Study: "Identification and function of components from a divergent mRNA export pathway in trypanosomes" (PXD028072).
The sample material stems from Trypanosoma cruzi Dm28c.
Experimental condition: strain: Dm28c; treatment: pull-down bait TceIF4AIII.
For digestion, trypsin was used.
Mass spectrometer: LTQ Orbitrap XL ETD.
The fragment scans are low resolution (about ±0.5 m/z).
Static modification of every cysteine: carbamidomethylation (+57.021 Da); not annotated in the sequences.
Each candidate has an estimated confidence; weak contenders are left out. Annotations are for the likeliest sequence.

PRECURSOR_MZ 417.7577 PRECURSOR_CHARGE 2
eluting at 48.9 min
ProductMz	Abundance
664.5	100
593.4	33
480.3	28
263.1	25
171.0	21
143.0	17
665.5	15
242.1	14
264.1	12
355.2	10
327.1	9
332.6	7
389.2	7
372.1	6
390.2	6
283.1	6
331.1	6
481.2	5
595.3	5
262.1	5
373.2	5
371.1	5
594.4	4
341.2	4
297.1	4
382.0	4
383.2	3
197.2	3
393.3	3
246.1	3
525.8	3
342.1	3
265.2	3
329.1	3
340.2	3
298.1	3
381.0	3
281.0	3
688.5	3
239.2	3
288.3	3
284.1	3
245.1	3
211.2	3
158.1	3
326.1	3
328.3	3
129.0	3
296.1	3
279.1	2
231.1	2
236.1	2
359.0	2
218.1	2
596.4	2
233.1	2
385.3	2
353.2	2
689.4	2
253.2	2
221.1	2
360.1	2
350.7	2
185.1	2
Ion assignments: y2 +VK = 246.1 | y3 +F = 393.3 | y4 +S = 480.3 | y5 +I = 593.4 | y6 +A = 664.5 | b2 +GL = 171.0 | b3 +A = 242.1 | b4 +I = 355.2 | a2 = 143.0 | y4 isotope = 481.2 | y5 isotope = 594.4 | y6 isotope = 665.5
Peptide call: GLAISFVK, very high
Modified residues: none | Calculated mass: 833.5011 Da | Error: -0.3 ppm | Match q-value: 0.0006 | Species: Trypanosoma cruzi | Neutral mass: 833.501 Da | Stretches of unproven order: G1-L2, V7-K8